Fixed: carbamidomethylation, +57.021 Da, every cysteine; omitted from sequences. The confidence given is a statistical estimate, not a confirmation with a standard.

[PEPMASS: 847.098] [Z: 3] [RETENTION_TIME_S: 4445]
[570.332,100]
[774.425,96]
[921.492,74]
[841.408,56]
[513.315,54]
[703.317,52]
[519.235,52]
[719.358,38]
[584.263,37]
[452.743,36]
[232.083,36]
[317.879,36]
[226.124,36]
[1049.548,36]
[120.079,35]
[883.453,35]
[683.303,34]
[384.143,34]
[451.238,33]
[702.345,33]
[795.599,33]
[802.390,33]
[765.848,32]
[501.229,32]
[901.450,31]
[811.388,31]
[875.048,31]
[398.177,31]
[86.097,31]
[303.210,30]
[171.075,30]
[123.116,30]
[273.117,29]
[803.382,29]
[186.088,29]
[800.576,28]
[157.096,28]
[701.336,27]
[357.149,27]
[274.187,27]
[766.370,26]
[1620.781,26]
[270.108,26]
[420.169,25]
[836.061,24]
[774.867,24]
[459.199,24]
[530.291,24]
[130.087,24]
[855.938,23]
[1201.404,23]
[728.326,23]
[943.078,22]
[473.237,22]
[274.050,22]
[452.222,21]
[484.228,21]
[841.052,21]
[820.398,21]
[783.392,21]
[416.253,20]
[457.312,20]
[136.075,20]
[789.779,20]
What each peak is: y2 = 274.19, y5 = 513.32, y6 = 570.33, y8 = 774.43, y9 = 921.49, y11 = 1049.55, y17 = 1620.78, b5 = 420.17, b6 = 519.24, b8 = 719.36, b9 = 820.40, y9-NH3(2+) = 452.74, b6-H2O = 501.23, b8-H2O = 701.34, b9-H2O = 802.39, b10-H2O = 901.45, p-NH3(3+) = 841.41, internal GSQ = 273.12, internal ANNG = 357.15, immonium F = 120.08
Sequence: TGSSSVTVTVGSQANNGAFGFGPAAVR (0.90)
Formula: C108H171N33O38
Calculated mass: 2538.2463 Da
Cleavages seen: 11 of 26

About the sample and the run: Source species: Haloferax mediterranei ATCC 33500. Sample conditions: strain: R-4 (ATCC 33500); material: membrane fraction (detergent micelles); genotype: wild type; treatment: anaerobic with 50 mM nitrate (denitrifying); time: 6 days anaerobic incubation; medium: 20% salt water with 0.5% yeast extract; extract: Triton X-100 solubilised membrane proteins; method: reversed-phase peptide LC, positive ESI QTOF, Auto MS/MS. enzyme=trypsin. MS2 fragmentation method: CID.